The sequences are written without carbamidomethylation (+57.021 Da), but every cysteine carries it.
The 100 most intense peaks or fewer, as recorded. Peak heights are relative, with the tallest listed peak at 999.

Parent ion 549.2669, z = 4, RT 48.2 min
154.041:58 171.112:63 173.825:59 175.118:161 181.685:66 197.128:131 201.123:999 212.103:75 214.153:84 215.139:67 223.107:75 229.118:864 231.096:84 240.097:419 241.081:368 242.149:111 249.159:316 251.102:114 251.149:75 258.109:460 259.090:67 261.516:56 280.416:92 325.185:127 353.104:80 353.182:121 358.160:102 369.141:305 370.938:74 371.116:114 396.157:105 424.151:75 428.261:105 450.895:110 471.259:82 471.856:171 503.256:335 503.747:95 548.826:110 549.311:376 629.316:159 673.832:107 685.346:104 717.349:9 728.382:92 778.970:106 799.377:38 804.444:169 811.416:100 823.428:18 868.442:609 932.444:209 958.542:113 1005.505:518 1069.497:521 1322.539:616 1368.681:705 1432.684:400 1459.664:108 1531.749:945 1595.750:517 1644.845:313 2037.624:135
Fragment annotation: 175.118: y1, 629.316: y5, 728.382: y6, 932.444: y8, 1069.497: y9, 1432.684: y12, 1595.750: y13, 229.118: b2, 358.160: b3, 428.261: y4-CH4SO, 868.442: y8-CH4SO, 1005.505: y9-CH4SO, 1368.681: y12-CH4SO, 1531.749: y13-CH4SO, 201.123: a2
Rank 1: VEEQIYSYIHGM(+15.99)VHM(+15.99)GIR, 99%
Mods: oxidation on M12 and oxidation on M15
Share of listed intensity explained: 49%
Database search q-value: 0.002
From protein: PiggyBac transposable element-derived protein domain-containing protein (GSPATT00016627001, A0DFJ7)
Species: Paramecium tetraurelia
Measured neutral mass: 2193.038 Da
Order not shown by the fragments: V1-E2, Q4-I5, S7-I9, G11-M12, H14-I17

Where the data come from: Sample from Paramecium tetraurelia. Enzyme: trypsin. The peptides were measured on timsTOF Pro 2.